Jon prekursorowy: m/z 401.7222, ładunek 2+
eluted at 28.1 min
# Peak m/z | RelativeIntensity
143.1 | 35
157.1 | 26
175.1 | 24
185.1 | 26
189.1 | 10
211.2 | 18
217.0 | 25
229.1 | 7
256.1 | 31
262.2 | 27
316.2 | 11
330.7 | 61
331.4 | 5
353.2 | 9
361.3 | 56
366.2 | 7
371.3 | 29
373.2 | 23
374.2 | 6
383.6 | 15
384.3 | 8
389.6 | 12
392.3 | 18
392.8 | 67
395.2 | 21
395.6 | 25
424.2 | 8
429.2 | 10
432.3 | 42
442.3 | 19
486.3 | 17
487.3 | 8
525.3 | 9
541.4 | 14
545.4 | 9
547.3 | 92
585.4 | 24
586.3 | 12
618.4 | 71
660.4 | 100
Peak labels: 175.1: y1 +R | 262.2: y2 +S | 361.3: y3 +V | 432.3: y4 +A | 547.3: y5 +D | 660.4: y6 +L | 330.7: y6²⁺ | 366.2: y7²⁺ +A | 143.1: b2 +AA | 256.1: b3 +L | 371.3: b4 +D | 442.3: b5 +A | 541.4: b6 +V | 157.1: y1-H2O | 353.2: b4-H2O | 424.2: b5-H2O | 392.8: prec-H2O²⁺
Best hit: AALDAVSR
Match confidence: secure, 99%
Alternatives: none in contention
Chemical formula: C33H59N11O12 | Intensity explained: 63% | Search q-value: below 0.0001 | Protein match: isoleucine--tRNA ligase (AB1Y20_019694, A0AB34JWM9) | Protein positions: 868-875 | Taxon: Prymnesium parvum | Precursor neutral mass: 801.430 Da | Residues the ladder does not order: none

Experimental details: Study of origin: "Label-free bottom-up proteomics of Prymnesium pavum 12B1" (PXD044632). Sample organism: Prymnesium parvum. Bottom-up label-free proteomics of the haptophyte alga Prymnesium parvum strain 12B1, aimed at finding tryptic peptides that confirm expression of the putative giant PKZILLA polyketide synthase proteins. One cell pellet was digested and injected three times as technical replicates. Recorded for this sample: strain: 12B1; material: lyophilized cell pellet; extract: tryptic peptides (urea/SDS lysate). Cleavage enzyme: trypsin. Spectra were recorded on Orbitrap Fusion using CID fragmentation. MS2 resolution: low (0.5 m/z tolerance).